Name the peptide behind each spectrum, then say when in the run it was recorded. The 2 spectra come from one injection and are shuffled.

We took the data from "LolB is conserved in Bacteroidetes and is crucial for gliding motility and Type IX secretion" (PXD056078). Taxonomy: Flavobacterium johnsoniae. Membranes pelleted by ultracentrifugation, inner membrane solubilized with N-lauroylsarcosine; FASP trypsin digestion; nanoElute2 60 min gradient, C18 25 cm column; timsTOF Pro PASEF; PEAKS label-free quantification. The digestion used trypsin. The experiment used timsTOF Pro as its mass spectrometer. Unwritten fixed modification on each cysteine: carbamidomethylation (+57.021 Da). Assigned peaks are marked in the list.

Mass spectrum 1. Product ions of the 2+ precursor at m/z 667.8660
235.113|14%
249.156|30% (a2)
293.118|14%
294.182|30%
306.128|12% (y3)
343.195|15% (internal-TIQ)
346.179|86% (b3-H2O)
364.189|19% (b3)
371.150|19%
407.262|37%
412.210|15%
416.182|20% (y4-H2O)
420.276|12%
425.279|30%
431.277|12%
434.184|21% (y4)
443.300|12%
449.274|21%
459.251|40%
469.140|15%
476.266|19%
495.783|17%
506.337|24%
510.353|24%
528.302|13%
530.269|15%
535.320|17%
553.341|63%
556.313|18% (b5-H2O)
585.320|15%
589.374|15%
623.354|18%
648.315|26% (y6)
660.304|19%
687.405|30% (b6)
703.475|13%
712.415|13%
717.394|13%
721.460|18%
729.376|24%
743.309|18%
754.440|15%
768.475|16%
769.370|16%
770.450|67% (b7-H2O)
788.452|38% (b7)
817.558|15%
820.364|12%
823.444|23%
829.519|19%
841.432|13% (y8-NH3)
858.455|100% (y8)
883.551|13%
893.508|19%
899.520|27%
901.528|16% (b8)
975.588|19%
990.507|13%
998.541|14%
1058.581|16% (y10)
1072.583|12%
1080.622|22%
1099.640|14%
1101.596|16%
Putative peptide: LYSLPITIQSAE (confidence 99%)
RT (min): 49.1

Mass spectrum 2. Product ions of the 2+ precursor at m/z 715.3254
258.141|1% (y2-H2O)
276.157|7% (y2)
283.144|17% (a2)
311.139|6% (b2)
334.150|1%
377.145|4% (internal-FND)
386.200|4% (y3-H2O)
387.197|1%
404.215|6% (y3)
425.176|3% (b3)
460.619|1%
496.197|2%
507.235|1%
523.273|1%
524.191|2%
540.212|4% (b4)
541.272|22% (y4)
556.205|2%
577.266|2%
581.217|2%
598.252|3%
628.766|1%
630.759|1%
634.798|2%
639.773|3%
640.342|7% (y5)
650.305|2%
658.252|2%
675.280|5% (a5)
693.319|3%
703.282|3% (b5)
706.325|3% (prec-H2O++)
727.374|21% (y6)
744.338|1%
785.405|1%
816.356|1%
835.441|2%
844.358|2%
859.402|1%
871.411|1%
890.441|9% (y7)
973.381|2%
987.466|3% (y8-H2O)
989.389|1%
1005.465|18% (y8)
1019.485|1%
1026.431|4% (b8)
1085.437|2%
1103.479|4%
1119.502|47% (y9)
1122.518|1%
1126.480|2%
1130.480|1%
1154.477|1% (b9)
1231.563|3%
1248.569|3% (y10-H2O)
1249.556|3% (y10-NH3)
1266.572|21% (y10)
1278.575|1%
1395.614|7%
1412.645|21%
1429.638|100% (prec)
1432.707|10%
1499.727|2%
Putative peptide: YFNDYSVHQEK (confidence 99%)
RT (min): 18.9